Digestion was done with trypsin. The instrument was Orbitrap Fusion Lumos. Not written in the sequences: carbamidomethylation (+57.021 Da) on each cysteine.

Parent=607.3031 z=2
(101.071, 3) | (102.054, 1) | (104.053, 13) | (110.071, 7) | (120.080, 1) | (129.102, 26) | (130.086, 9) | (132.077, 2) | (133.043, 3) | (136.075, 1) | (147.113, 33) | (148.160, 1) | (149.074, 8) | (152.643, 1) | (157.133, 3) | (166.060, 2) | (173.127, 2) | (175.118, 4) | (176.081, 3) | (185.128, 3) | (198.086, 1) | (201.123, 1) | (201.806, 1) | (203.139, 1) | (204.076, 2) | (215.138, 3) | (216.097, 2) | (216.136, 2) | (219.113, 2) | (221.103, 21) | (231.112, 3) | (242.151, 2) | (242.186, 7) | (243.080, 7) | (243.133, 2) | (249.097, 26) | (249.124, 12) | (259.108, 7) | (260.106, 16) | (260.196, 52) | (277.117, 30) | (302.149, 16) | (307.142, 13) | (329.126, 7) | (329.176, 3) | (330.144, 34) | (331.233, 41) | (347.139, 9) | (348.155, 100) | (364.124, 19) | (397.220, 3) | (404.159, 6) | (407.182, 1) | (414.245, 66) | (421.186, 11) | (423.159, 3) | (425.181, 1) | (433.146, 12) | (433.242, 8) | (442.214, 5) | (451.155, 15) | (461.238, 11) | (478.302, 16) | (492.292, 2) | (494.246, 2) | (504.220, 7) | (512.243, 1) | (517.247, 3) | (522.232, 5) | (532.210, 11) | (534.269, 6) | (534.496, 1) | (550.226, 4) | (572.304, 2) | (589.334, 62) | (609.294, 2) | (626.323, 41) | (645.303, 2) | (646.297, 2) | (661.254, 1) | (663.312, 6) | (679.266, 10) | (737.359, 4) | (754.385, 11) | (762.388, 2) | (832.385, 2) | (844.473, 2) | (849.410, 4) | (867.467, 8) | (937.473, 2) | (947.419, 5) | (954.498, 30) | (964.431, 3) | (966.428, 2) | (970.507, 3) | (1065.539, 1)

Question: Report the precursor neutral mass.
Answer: Using (m/z − 1.00728) × 2, the mass is 1212.592 Da.

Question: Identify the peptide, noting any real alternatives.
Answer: MQSLQPDPAAR
Confidence: 99%
Runners-up: n/a

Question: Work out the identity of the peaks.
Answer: 175.12 (y1); 414.25 (y4); 626.32 (y6); 754.39 (y7); 867.47 (y8); 954.50 (y9); 260.11 (b2); 347.14 (b3); 397.22 (y4-NH3); 512.24 (y5-NH3); 609.29 (y6-NH3); 737.36 (y7-NH3); 937.47 (y9-NH3); 1065.54 (y10-NH3); 243.08 (b2-NH3); 329.13 (b3-H2O); 442.21 (b4-H2O); 101.07 (Imm-Q); 104.05 (Imm-M)

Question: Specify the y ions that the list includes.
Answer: y1, y4, y6, y7, y8 and y9.

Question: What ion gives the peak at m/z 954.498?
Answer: The ion at m/z 954.498 is y9, corresponding to the last 9 residues (SLQPDPAAR), charge 1+.

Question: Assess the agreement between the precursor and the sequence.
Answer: Taking 607.3033 as the calculated m/z, the error equals -0.4 ppm.

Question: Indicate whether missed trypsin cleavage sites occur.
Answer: No missed cleavages.